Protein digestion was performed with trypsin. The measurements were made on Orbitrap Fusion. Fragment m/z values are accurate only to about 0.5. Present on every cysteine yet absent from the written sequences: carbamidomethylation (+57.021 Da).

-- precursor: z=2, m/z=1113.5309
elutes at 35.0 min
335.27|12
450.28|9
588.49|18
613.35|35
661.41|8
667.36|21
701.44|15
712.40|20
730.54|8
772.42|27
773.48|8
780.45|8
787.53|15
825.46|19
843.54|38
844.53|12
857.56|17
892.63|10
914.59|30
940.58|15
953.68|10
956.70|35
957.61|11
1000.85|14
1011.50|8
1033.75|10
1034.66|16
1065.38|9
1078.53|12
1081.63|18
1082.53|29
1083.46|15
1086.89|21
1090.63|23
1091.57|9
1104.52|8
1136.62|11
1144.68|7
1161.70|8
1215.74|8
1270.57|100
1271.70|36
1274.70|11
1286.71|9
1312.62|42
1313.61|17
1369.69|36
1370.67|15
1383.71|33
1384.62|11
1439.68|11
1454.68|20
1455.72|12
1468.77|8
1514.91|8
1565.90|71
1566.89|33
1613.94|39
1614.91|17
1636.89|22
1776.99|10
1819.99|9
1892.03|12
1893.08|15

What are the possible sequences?
  LLSEM[Oxidation]APVVGMEQLVYDCR 99%

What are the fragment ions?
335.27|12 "y2"
450.28|9 "y3"
588.49|18 "none"
613.35|35 "y4"
661.41|8 "b6"
667.36|21 "none"
701.44|15 "none"
712.40|20 "y5"
730.54|8 "a7"
772.42|27 "none"
773.48|8 "none"
780.45|8 "none"
787.53|15 "none"
825.46|19 "y6"
843.54|38 "none"
844.53|12 "none"
857.56|17 "b8"
892.63|10 "y15²⁺"
914.59|30 "none"
940.58|15 "none"
953.68|10 "y7"
956.70|35 "b9"
957.61|11 "b9 isotope"
1000.85|14 "y17²⁺"
1011.50|8 "none"
1033.75|10 "none"
1034.66|16 "none"
1065.38|9 "none"
1078.53|12 "none"
1081.63|18 "none"
1082.53|29 "y8"
1083.46|15 "y8 isotope"
1086.89|21 "none"
1090.63|23 "none"
1091.57|9 "none"
1104.52|8 "parent-H2O²⁺"
1136.62|11 "none"
1144.68|7 "b11"
1161.70|8 "none"
1215.74|8 "none"
1270.57|100 "y10"
1271.70|36 "y10 isotope"
1274.70|11 "none"
1286.71|9 "none"
1312.62|42 "none"
1313.61|17 "none"
1369.69|36 "y11"
1370.67|15 "y11 isotope"
1383.71|33 "b13-H2O"
1384.62|11 "b13-H2O isotope"
1439.68|11 "none"
1454.68|20 "none"
1455.72|12 "none"
1468.77|8 "y12"
1514.91|8 "b14"
1565.90|71 "y13"
1566.89|33 "y13 isotope"
1613.94|39 "b15"
1614.91|17 "b15 isotope"
1636.89|22 "y14"
1776.99|10 "b16"
1819.99|9 "none"
1892.03|12 "b17"
1893.08|15 "b17 isotope"

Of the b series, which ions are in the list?
b6, b8, b9, b11, b14, b15, b16 and b17.

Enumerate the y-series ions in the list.
y2, y3, y4, y5, y6, y7, y8, y10, y11, y12, y13, y14, y15 and y17.

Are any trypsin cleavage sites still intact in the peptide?
No site was missed.